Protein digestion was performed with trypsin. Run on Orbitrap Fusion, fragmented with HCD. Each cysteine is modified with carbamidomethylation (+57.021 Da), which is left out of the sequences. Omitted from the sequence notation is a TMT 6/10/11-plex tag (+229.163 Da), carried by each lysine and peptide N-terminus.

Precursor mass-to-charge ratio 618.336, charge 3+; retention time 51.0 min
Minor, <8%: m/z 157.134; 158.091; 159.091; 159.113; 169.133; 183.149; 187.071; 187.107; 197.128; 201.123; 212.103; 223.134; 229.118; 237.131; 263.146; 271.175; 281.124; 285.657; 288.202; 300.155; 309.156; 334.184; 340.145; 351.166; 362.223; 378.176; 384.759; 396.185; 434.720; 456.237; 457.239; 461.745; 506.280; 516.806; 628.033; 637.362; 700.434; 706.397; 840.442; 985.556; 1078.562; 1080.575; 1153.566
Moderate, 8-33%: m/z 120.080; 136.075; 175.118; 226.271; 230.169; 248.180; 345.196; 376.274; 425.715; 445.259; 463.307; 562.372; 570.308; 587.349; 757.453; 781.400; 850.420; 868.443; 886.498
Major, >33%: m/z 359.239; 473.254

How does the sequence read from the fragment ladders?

Neutral precursor mass: 1851.986 Da, from m/z 618.336 at charge 3+.

y fragments, read from the C-terminus, starting with one water and one proton (19.018):
y1 175.118: +156.100 = R
y2 288.202: +113.084 = L/I
y3 359.239: +71.037 = A
y5 587.349: +228.110 = perhaps D + L/I, or E + V, or M + P (order unknown)
y6 700.434: +113.085 = L/I
y7 757.453: +57.019 = G
y8 886.498: +129.045 = E
y9 985.556: +99.058 = V
Delta (MH+ - last y): 867.44 = an unread stretch

b series from the N-terminal end, starting value H+ (1.007):
b1 345.196: +344.189 = D with the terminal +229.16
b2 473.254: +128.058 = Q
b3 570.308: +97.054 = P
b5 781.400: +211.092 = perhaps N + P (order unknown)
b 1153.566: +372.166 = possibly W + W

b 781.400 plus y 985.556 differs from the neutral mass plus two protons by 87.04 = S

Putting the steps together: DQP<211.092>SVEGL<228.110>ALR. This is not a full sequence. Leu and Ile weigh the same, so both are written L.

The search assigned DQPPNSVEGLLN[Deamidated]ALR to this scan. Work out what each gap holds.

211.092 Da is PN, whose residues add up to 211.096.
228.110 Da is LN[Deamidated], whose residues add up to 228.111.
Whole peptide: calculated 1851.989 Da, measured 1851.986.

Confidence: 99%
Fragment matches: [(158.091, "y1-NH3"), (159.113, "int(SV-CO)"), (175.118, "y1"), (187.071, "int(EG)"), (187.107, "int(SV)"), (201.123, "int(VE-CO)"), (212.103, "int(PN)"), (229.118, "int(VE)"), (230.169, "intact tag"), (271.175, "y2-NH3"), (288.202, "y2"), (300.155, "int(EGL)"), (309.156, "int(PPN)"), (345.196, "b1"), (359.239, "y3"), (396.185, "int(PPNS)"), (445.259, "a2"), (457.239, "y4-NH3"), (473.254, "b2"), (570.308, "b3"), (587.349, "y5"), (700.434, "y6"), (757.453, "y7"), (781.400, "b5"), (850.420, "b6-H2O"), (886.498, "y8"), (985.556, "y9"), (1153.566, "b9")]